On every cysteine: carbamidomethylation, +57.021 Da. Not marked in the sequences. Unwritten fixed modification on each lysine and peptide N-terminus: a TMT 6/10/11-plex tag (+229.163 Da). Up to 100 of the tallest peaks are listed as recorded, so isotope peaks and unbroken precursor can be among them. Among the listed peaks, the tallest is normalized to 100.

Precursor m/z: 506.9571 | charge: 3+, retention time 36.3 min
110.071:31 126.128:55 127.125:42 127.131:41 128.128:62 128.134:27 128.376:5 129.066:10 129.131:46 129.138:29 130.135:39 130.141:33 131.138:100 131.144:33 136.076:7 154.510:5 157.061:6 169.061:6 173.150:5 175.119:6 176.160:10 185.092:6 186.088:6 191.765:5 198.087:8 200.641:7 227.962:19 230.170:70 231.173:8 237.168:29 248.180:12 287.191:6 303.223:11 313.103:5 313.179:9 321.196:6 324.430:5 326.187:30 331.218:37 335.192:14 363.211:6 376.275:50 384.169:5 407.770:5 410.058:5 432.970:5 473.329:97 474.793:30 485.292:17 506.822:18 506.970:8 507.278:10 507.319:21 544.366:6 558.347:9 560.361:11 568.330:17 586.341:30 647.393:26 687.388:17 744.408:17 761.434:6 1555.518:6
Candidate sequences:
* TPGTTGQSSPK (0.99)
Mass error: +2.6 ppm
Share of listed intensity explained: 73%
Bonds covered: 9 of 10
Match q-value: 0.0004
Source protein: Dynein light intermediate chain (Dlic, Q9VZ20)
Location: 393-403
Assignments: reporter ion (126.13), reporter ion (127.13), reporter ion (127.13), reporter ion (128.13), reporter ion (128.13), reporter ion (129.13), reporter ion (129.14), reporter ion (130.14), reporter ion (130.14), reporter ion (131.14), reporter ion (131.14), int SP (185.09), int GQ (186.09), tag ion (230.17), tag ion+i (231.17), y2(2+) (237.17), a1 (303.22), b1 (331.22), y1 (376.28), y2 (473.33), b3 (485.29), a4 (558.35), y3 (560.36), b4-H2O (568.33), b4 (586.34), y4 (647.39), b5 (687.39), b6 (744.41)

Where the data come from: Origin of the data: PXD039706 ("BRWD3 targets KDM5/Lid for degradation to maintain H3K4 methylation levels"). In terms of species, the sample is from Drosophila melanogaster. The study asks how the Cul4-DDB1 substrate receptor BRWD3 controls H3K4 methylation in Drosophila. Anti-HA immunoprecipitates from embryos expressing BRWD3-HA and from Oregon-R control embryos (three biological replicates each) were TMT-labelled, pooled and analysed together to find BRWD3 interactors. The sample: material: embryos; time: 18-24 h after egg laying; extract: anti-HA immunoprecipitation; mixed conditions: BRWD3-HA IP and Oregon-R control IP, 3 replicates each. Protease used: trypsin. Data were collected with HCD fragmentation on Orbitrap Fusion.